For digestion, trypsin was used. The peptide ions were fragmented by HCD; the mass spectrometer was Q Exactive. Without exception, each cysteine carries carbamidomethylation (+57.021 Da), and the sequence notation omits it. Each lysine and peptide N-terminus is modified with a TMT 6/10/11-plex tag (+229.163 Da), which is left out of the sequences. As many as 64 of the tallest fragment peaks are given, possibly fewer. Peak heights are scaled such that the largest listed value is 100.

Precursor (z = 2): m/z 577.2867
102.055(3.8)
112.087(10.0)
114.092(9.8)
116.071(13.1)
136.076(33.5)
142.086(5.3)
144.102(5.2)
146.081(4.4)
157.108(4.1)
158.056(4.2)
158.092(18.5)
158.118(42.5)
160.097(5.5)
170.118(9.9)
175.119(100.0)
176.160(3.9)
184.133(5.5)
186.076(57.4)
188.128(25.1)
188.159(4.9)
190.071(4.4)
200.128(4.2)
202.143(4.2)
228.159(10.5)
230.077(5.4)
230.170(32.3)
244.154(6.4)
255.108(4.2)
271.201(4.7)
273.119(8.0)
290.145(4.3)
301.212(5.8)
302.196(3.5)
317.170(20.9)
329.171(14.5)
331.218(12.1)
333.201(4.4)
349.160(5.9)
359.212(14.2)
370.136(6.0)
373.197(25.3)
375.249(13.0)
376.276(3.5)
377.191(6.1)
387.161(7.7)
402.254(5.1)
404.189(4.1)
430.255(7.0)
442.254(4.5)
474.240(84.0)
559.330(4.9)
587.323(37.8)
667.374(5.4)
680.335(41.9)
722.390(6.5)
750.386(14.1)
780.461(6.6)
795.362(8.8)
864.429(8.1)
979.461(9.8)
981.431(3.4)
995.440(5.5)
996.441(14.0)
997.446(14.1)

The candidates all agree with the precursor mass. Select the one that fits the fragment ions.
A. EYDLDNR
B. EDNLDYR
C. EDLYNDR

Option: C; peptide: EDLYNDR.

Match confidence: confident
Fragment annotation: y1+ at 175.119; b2+ at 474.240; y5+ at 680.335; b3+ at 587.323; imm. Y at 136.076; cleaved tag at 230.170; y1-NH3+ at 158.092; b1+ at 359.212; b4+ at 750.386; a1+ at 331.218; imm. R-NH3 at 112.087; b6+ at 979.461; y6+ at 795.362; b5+ at 864.429; y2-NH3+ at 273.119; y3-NH3+ at 387.161; a4+ at 722.390; int ND at 230.077; a3+ at 559.330; y2+ at 290.145; y3+ at 404.189; y1-H2O+ at 157.108; imm. E at 102.055